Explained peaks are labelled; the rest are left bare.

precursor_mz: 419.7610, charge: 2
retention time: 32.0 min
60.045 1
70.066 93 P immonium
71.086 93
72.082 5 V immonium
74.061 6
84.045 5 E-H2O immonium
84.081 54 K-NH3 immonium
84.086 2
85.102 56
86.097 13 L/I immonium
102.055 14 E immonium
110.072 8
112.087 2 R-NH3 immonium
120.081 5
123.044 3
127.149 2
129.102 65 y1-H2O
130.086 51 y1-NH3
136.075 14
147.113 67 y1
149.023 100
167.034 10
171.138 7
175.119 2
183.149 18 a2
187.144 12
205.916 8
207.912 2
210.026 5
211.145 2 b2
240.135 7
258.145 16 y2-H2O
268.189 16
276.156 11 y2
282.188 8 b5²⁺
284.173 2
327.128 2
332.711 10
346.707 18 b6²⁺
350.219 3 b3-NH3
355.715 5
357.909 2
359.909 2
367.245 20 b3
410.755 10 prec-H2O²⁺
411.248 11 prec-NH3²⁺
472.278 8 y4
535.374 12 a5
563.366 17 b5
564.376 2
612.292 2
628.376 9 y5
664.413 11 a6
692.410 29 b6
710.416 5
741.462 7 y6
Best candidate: PLRPVEK
Confidence: 95%
Modified residues: none
Molecular formula: C38H67N11O10
Explained intensity: 60%
Cleavages seen: 5 of 6
Specificity: one end was not made by the enzyme
Residues the ladder does not order: P4-V5

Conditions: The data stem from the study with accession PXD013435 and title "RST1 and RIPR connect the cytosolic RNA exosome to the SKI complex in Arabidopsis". The sample derives from Arabidopsis thaliana. Proteins were subjected to digestion with trypsin. Data acquired on Q Exactive.